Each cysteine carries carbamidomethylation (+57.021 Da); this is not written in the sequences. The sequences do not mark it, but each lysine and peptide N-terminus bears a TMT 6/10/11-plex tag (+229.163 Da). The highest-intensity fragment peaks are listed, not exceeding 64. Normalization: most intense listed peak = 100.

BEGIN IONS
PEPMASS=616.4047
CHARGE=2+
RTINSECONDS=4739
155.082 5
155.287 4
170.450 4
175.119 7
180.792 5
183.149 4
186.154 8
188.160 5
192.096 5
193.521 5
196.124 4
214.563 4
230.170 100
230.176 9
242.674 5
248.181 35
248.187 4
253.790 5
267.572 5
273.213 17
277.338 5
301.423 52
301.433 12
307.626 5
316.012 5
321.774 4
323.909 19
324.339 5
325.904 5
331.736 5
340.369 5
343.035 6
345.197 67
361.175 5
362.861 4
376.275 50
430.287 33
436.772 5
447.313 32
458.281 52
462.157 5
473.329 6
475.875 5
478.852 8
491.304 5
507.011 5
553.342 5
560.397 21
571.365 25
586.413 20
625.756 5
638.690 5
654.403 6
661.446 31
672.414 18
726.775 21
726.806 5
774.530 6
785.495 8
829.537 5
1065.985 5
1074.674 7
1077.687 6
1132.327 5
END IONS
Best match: DLLTLAK
Probability correct: 99%
Also possible: none found
Formula: C51[13C]8H104N10[15N]2O15
Calculated monoisotopic mass: 1230.7953 Da
Precursor error: -0.4 ppm
Explained intensity: 53%
Cleavages seen: 6 of 6
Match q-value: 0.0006
Species: Mus musculus
Stretches of unproven order: none
Peak identities: 376.275 y1; 447.313 y2; 560.397 y3; 661.446 y4; 774.530 y5; 345.197 b1; 458.281 b2; 571.365 b3; 672.414 b4; 785.495 b5; 654.403 b4-H2O; 430.287 a2; 230.170 whole tag

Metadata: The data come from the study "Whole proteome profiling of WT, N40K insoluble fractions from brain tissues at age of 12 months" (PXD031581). The biological material was derived from Mus musculus. Sample conditions: run type: fraction series; material: hippocampus; time: 12 months of age; extract: RIPA-insoluble fraction (8 M urea, 2% SDS); tmt mix: wild type and N40K transgenic; fraction: 25. Enzyme: trypsin. Which instrument and fragmentation? Q Exactive HF and HCD.